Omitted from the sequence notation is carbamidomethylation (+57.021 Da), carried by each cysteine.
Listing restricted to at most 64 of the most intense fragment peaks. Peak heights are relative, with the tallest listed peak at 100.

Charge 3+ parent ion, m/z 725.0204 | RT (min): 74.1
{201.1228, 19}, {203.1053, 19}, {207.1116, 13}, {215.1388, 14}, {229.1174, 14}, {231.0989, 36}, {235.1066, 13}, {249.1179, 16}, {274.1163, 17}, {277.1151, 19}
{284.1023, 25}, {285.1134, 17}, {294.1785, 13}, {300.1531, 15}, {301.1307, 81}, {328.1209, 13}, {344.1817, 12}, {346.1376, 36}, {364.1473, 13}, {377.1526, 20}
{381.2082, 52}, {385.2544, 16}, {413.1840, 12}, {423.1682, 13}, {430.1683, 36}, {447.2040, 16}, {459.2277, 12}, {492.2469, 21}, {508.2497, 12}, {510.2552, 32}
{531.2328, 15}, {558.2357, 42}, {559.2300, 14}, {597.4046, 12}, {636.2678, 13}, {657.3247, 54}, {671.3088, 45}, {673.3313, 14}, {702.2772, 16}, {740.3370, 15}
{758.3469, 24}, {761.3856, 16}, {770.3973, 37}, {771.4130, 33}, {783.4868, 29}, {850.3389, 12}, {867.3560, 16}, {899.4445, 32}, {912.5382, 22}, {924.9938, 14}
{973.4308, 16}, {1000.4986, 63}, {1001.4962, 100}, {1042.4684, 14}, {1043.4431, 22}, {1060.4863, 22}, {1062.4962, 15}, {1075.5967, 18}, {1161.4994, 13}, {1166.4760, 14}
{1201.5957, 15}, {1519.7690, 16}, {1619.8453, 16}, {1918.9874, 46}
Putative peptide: YHEQLSTNSLTELFESFK, 99%
Elemental formula: C98H145N23O33
Mass error: +0.9 ppm
Intensity explained: 53%
Backbone bonds with an ion: 14 of 17
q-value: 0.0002
Order taken from the database: Y1-H2, T7-N8, F17-K18
What each peak is:
294.1785,y2
381.2082,y3
510.2552,y4
657.3247,y5
770.3973,y6
899.4445,y7
1000.4986,y8
301.1307,b2
430.1683,b3
558.2357,b4
671.3088,b5
758.3469,b6
973.4308,b8
1060.4863,b9
492.2469,y4-H2O
740.3370,b6-H2O
1042.4684,b9-H2O
1043.4431,b9-NH3
201.1228,internal LS
207.1116,internal SF-CO
215.1388,internal LT
231.0989,internal TE
235.1066,internal SF
277.1151,internal FE
344.1817,internal LTE
346.1376,internal FES-H2O
364.1473,internal FES
508.2497,internal HEQL

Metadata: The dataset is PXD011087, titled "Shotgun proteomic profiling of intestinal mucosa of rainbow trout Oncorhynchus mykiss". The sample was prepared from Oncorhynchus mykiss. Sample details: material: posterior intestinal mucosa; treatment: Yersinia ruckeri biotype 2 (A7959-11) bath exposure; time: 3 days post exposure; extract: FASP tryptic digest. enzyme=trypsin. Instrument | TripleTOF 5600.